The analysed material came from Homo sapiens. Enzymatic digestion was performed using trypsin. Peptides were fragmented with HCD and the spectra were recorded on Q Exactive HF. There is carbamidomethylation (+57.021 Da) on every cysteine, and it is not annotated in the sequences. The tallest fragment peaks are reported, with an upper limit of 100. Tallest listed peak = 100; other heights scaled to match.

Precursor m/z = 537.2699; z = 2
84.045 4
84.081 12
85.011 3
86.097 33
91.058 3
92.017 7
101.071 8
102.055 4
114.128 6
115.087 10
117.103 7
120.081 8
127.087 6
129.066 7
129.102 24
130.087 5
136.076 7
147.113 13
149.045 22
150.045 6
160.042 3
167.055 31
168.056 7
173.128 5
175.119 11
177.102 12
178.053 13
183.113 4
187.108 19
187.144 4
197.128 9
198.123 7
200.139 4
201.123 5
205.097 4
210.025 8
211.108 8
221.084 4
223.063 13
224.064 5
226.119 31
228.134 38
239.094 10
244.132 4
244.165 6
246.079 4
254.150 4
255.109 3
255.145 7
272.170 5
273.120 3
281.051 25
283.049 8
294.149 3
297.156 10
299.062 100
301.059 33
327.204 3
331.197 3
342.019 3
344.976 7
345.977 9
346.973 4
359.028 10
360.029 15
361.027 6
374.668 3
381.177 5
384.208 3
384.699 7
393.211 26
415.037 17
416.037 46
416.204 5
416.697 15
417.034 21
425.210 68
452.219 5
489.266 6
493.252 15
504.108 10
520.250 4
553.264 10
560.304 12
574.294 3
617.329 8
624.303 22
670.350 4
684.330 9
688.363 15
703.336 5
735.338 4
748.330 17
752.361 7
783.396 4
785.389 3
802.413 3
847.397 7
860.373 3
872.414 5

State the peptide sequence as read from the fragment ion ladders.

The precursor has m/z 537.2699 and charge 2+, which gives a neutral mass of 1072.525 Da.

Beginning at water plus a proton (19.018), read the y ions from the C-terminus:
y1 147.113: +128.095 = K
y2 294.149: +147.036 = M(+15.99)
y3 381.177: +87.028 = S
y4 452.219: +71.042 = A
y5 553.264: +101.045 = T
y6 624.303: +71.039 = A
y7 752.361: +128.058 = Q
Last y ion to whole peptide (MH+): 321.17 = a gap (residues unknown)

What the steps support is (321.17 Da)QATASM(+15.99)K; they leave the rest open.

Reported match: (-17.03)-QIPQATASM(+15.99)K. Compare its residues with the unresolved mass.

321.17 Da is (-17.03)-QIP, whose residues add up to 321.169.
Peptide mass: 1072.522 Da (calculated).

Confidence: 99%
Fragment ions: 147.113 = y1 | 294.149 = y2 | 381.177 = y3 | 452.219 = y4 | 553.264 = y5 | 624.303 = y6 | 752.361 = y7 | 425.210 = y8 2+ | 129.102 = y1-H2O | 130.087 = y1-NH3 | 489.266 = y5-CH4SO | 560.304 = y6-CH4SO | 688.363 = y7-CH4SO | 735.338 = y7-NH3 | 393.211 = y8-CH4SO 2+ | 416.204 = y8-H2O 2+ | 416.697 = y8-NH3 2+ | 84.045 = a1 | 197.128 = a2 | 84.081 = immonium K-NH3 | 86.097 = immonium L/I | 101.071 = immonium Q